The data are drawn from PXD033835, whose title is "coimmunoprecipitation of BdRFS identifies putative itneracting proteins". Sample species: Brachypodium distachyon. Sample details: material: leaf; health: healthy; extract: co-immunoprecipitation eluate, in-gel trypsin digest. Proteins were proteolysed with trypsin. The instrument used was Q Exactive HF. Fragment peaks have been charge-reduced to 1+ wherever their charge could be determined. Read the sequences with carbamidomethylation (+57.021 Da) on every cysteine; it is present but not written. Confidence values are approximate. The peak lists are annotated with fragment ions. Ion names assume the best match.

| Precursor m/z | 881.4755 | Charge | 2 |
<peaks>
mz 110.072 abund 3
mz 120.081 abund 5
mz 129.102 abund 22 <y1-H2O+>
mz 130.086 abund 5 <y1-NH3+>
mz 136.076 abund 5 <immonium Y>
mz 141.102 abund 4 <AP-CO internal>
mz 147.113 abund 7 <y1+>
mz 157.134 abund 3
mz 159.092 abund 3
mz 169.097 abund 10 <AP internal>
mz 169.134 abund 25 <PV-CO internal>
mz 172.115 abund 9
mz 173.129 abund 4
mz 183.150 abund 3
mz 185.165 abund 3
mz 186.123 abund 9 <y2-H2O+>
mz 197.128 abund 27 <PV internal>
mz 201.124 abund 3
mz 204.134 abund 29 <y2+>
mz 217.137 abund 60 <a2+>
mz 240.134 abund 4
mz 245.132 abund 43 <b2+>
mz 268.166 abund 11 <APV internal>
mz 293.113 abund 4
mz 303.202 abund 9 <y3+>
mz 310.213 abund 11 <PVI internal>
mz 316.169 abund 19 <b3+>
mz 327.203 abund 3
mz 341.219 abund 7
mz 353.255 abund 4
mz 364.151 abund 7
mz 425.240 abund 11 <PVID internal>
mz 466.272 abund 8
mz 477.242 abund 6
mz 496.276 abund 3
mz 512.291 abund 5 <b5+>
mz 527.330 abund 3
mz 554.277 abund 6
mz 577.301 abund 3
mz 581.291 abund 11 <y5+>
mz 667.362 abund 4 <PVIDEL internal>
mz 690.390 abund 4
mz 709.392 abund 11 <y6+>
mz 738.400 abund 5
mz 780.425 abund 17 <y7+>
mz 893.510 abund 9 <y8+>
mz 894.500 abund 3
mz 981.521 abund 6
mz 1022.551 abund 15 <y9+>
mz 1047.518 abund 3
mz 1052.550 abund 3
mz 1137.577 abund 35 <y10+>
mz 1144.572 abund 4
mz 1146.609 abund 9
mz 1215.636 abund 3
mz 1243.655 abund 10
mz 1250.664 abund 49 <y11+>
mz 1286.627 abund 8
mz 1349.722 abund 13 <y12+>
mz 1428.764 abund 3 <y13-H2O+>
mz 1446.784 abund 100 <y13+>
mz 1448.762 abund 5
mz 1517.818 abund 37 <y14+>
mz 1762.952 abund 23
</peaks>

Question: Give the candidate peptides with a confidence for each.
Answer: MIAPVIDELAKDYVGK
ID confidence: 99%